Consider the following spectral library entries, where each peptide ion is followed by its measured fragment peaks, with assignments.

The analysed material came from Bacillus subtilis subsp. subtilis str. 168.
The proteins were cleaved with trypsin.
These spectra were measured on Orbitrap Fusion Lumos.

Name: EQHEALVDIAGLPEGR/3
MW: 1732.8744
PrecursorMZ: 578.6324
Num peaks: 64
129.102 5
148.126 2
149.045 4
178.278 16
178.283 8
201.123 7 internal DI-CO
215.102 3 internal VD
221.084 7
229.118 5 internal DI
229.621 20 y4²⁺
232.140 8 y2
239.095 4
242.150 3 internal IAG
281.051 3
286.164 4 y5²⁺
299.061 5
355.070 24
357.067 18
359.029 2
395.197 2 b7-H2O²⁺
441.208 5 y4-NH3
453.213 3
458.236 100 y4
461.717 19 b8²⁺
475.004 4
491.051 3
504.261 10
505.245 2
518.259 19 b9²⁺
519.241 2
524.210 4 b4
545.272 3
553.777 16 b10²⁺
563.073 3
568.290 3
571.320 9 y5
572.620 2
582.288 17 b11²⁺
595.247 7 b5
628.341 97 y6
638.831 6 b12²⁺
644.691 3
665.324 4
673.342 2
676.359 5
690.320 7 b6-H2O
699.378 58 y7
708.331 14 b6
746.347 3
807.400 12 b7
812.463 3 y8
904.415 6 b8-H2O
922.426 56 b8
927.487 5 y9
936.444 3
993.464 2
1007.480 3
1035.509 8 b9
1064.500 4
1106.545 3 b10
1163.568 13 b11
1184.449 2
1211.125 3
1744.369 2
Certainty: 99%